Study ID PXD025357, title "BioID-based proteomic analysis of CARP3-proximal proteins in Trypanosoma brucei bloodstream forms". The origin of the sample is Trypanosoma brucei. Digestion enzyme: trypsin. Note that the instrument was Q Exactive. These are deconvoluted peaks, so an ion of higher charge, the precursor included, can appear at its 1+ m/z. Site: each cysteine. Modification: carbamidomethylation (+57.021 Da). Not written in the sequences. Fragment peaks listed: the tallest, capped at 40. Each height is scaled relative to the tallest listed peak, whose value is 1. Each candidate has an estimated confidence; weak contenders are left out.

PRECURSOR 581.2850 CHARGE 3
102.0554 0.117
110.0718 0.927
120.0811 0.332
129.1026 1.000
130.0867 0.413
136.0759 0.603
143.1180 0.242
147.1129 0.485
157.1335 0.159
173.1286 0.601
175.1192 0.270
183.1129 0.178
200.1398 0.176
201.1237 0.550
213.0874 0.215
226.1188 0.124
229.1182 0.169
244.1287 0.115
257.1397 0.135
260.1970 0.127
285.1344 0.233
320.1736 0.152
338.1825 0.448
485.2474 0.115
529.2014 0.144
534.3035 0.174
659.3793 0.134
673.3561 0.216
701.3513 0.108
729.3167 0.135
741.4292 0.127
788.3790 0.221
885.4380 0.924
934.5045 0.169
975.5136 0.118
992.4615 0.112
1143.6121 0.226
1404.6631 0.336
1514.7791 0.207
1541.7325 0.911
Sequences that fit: {"SLHFEDKPDYSYLK": "99%"}
Mods: none; Elemental formula: C81H116N18O25; Calculated mass: 1740.8359 Da; Mass error: -1.6 ppm; Bonds covered: 9 of 13; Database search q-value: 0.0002; Neutral mass: 1740.833 Da
Matched peaks: 147.1129 [y1], 260.1970 [y2], 673.3561 [y5], 788.3790 [y6], 885.4380 [y7], 1404.6631 [y11], 1541.7325 [y12], 201.1237 [b2], 338.1825 [b3], 485.2474 [b4], 729.3167 [b6], 129.1026 [y1-H2O], 130.0867 [y1-NH3], 183.1129 [b2-H2O], 320.1736 [b3-H2O], 173.1286 [a2], 213.0874 [internal PD], 244.1287 [internal DK], 257.1397 [internal HF-CO], 285.1344 [internal HF], 529.2014 [internal HFED], 102.0554 [Imm-E], 110.0718 [Imm-H], 120.0811 [Imm-F], 136.0759 [Imm-Y]